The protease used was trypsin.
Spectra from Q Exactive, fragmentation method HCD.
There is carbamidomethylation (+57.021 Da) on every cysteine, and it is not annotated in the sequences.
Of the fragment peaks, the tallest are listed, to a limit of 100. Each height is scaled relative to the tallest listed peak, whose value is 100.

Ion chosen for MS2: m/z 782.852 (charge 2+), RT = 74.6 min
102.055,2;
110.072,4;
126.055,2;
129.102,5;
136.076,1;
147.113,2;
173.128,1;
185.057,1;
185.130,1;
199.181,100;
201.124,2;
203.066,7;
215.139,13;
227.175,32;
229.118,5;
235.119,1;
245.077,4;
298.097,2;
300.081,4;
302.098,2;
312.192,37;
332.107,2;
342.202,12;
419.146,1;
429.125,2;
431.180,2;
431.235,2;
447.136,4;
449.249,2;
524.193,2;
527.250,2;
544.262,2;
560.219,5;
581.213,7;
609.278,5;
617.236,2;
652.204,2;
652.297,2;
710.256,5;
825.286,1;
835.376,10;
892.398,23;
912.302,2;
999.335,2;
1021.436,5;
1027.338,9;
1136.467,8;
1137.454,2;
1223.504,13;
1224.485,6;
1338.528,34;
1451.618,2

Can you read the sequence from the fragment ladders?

The neutral mass is 1563.689 Da for the 2+ precursor at m/z 782.852.

y series, read from the C-terminus, starting from water plus a proton (19.018):
y2 215.139: +196.121 = a gap that could be P + V
y3 312.192: +97.053 = P
y4 449.249: +137.057 = H
y5 609.278: +160.029 = C(+57.02)
y7 835.376: +226.098 = a gap that could be E + P
y8 892.398: +57.022 = G
y9 1021.436: +129.038 = E
y10 1136.467: +115.031 = D
y11 1223.504: +87.037 = S
y12 1338.528: +115.024 = D
y13 1451.618: +113.090 = L/I
Subtracting the last y ion from MH+: 113.08 = L/I

The b ladder begins at 1.007 (a proton) and is read from the N-terminus:
b2 227.175: +226.168 = a mass that would fit L/I + L/I
b3 342.202: +115.027 = D
b5 544.262: +202.060 = a gap that could be A + M, or D + S

Result: LLDSDEG[gap 226.098]CHP[gap 196.121], incomplete where a mass is shown. Each L may be isoleucine.

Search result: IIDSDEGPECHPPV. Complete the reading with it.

- PE: calculated 226.095, observed 226.098
- PV: calculated 196.121, observed 196.121
Total: 1563.688 Da calculated, 1563.689 Da from the precursor.

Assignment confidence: 99%
Identified fragments: immonium E (102.055); immonium H (110.072); internal-DS-H2O (185.057); a2 (199.181); internal-ID-CO (201.124); internal-DS (203.066); y2 (215.139); b2 (227.175); internal-ID (229.118); internal-HP (235.119); internal-DE (245.077); internal-CH (298.097); internal-DEG (302.098); y3 (312.192); internal-SDE (332.107); b3 (342.202); internal-IDSD (431.180); internal-DSDE (447.136); y4 (449.249); internal-PECH (524.193); b5 (544.262); y5 (609.278); y7 (835.376); y8 (892.398); y9 (1021.436); y10 (1136.467); y11 (1223.504); y12 (1338.528); y13 (1451.618)